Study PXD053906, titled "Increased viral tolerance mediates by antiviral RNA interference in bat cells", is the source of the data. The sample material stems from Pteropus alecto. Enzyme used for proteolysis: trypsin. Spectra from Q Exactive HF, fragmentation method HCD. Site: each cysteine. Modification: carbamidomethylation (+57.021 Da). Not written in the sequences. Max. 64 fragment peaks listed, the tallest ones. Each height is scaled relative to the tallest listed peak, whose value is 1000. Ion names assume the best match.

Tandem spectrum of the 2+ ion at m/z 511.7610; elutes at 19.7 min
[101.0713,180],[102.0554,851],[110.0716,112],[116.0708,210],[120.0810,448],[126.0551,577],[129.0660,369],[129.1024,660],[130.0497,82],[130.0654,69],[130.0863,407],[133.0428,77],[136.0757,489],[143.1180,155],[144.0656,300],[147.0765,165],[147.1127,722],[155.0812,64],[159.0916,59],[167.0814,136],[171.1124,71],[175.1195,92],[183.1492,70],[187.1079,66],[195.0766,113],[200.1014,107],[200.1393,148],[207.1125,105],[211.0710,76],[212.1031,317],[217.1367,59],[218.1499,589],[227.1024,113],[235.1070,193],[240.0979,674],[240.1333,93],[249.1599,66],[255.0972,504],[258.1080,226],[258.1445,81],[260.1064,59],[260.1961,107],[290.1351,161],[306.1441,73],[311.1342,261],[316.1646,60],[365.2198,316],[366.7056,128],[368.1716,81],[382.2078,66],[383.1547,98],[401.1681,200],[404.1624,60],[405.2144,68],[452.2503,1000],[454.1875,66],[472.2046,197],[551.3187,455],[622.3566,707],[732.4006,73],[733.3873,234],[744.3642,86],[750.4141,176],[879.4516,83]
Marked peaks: y1 = 147.1127, y2 = 218.1499, y3 = 365.2198, y4 = 452.2503, y5 = 551.3187, y6 = 622.3566, y7 = 750.4141, y8 = 879.4516, b1 = 144.0656, b3 = 401.1681, b4 = 472.2046, y1-H2O = 129.1024, y1-NH3 = 130.0863, y2-H2O = 200.1393, y7-H2O = 732.4006, y7-NH3 = 733.3873, y7-H2O(2+) = 366.7056, b2-H2O = 255.0972, b3-H2O = 383.1547, a1 = 116.0708, int. AV-CO = 143.1180, int. AV = 171.1124, int. VS = 187.1079, int. QA = 200.1014, int. SF-CO = 207.1125, int. SF = 235.1070, int. EQ-H2O = 240.0979, int. AVS-H2O = 240.1333, int. EQ = 258.1080, int. AVS = 258.1445, int. SFA = 306.1441, int. AVSF = 405.2144, imm Q = 101.0713, imm E = 102.0554, imm F = 120.0810
Sequence: (ac)-TEQAVSFAK (almost certain)
Modified residues: acetylation on the N-terminus | Calculated monoisotopic mass: 1021.5080 Da | Explained intensity: 72% | Backbone bonds with an ion: 8 of 8 | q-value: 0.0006 | Species: Pteropus alecto | Order not fixed by the main ion series: none